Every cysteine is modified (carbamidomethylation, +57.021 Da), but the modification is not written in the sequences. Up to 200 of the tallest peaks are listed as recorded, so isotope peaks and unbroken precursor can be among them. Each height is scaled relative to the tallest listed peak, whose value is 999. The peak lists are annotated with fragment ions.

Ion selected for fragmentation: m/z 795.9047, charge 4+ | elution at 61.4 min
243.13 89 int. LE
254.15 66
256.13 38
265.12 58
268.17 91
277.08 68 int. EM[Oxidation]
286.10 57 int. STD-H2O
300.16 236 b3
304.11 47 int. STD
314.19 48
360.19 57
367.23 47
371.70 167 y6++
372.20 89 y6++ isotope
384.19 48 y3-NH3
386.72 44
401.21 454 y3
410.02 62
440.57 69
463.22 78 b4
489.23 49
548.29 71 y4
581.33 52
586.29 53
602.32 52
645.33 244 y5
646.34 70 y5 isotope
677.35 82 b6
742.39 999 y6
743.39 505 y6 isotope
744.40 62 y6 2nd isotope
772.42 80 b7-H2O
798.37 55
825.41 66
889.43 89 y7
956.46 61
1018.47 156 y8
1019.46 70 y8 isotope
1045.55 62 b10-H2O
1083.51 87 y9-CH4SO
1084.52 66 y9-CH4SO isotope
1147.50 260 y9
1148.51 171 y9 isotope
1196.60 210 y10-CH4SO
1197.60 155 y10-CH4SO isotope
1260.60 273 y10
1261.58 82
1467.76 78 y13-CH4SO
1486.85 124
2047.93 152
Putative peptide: AVEYLTLSSVASTDVLATVLEEM[Oxidation]PPFPER (confidence 0.90)
Chemical formula: C142H226N32O48S | Intensity explained: 79% | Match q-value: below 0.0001 | Source protein: AP-2 complex subunit alpha-1 (AP2A1, O95782) | Precursor neutral mass: 3179.590 Da | Order not fixed by the main ion series: A1-E3, L5-T6, L7-V19, P27-R29

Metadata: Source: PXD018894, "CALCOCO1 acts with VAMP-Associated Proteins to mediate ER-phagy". In terms of species, the sample is from Homo sapiens. Recorded for this sample: strain: Flp-In T-REx HEK293; material: cell lysate; genotype: stable expression of EGFP-CALCOCO1; treatment: bait: EGFP-CALCOCO1; extract: GFP immunoprecipitate. Protease used: trypsin. The mass spectrometer used was Q Exactive, with HCD as the fragmentation method.